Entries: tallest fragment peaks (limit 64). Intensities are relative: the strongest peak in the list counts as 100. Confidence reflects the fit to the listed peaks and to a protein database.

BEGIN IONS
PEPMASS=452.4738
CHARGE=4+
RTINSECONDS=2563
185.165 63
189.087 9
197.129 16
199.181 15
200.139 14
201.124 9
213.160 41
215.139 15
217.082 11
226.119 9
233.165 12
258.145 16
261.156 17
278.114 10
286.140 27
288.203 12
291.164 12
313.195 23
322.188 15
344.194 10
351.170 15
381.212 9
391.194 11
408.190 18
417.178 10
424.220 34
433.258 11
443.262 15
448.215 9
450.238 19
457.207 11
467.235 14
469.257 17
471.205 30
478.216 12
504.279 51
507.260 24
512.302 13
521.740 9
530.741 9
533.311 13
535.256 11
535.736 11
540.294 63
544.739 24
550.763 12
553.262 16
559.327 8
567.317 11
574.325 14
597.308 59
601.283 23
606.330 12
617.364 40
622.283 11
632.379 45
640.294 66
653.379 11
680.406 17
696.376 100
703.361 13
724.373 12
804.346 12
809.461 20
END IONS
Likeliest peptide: YREW[+31.9898]HHFLVVNM[+15.9949]K (0.35)
Measured neutral mass: 1805.866 Da
Peak labels: 344.194 -> y3-CH4SO, 408.190 -> y3, 443.262 -> y4-CH4SO, 448.215 -> precursor-NH3⁴⁺, 467.235 -> b10³⁺, 471.205 -> b6²⁺, 507.260 -> y4, 535.736 -> b7-H2O²⁺, 544.739 -> b7²⁺, 601.283 -> b8²⁺, 606.330 -> y5, 804.346 -> b5

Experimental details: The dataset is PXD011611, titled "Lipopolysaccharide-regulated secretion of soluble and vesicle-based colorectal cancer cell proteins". organism=Homo sapiens. Proteins were digested with trypsin. For these measurements the instrument was Q Exactive and fragmentation was done by HCD.